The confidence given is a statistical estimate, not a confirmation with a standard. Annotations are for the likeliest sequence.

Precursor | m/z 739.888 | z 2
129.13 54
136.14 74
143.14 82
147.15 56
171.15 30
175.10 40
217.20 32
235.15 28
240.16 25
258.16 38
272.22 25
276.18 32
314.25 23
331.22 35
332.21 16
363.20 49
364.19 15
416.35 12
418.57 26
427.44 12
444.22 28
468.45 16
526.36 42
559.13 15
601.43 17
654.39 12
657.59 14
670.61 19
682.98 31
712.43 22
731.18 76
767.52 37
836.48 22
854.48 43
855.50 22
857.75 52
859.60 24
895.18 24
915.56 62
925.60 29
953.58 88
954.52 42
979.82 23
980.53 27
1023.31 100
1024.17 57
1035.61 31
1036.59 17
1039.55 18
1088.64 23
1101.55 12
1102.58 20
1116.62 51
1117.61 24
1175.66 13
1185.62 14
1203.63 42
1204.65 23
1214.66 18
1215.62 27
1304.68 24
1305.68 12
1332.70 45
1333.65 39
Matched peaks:
- y1, 147.15
- y2, 276.18
- y3, 363.20
- y4, 526.36
- y6, 712.43
- y9, 1035.61
- b2, 217.20
- b4, 444.22
- b6, 654.39
- b7, 767.52
- b8, 854.48
- b9, 953.58
- b10, 1116.62
- b11, 1203.63
- b12, 1332.70
- y1-H2O, 129.13
- b8-H2O, 836.48
- b11-H2O, 1185.62
- a9, 925.60
- a10, 1088.64
- a11, 1175.66
- a12, 1304.68
- precursor-H2O 2+, 731.18
- immonium Y, 136.14
- y3 iso1, 364.19
- b8 iso1, 855.50
- b9 iso1, 954.52
- y9 iso1, 1036.59
- b10 iso1, 1117.61
- b11 iso1, 1204.65
- b12 iso1, 1333.65
Top hit: (ac)-ACARPLISVYSEK
Probability correct: 0.99
Theoretical neutral mass: 1477.7599 Da
Bond coverage: 9 of 12
Species: Mus musculus
Precursor neutral mass: 1477.761 Da

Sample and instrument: Sample source (organism): Mus musculus. Sample details: strain: TX1072 female embryonic stem cell line or derived clone; material: embryonic stem cell nuclear extract; extract: anti-FLAG immunoprecipitation, on-bead digest. Protein digestion was performed with trypsin. Instrument = Orbitrap Fusion; fragmentation = HCD. Fragments were measured at unit resolution, so match them within 0.5 m/z.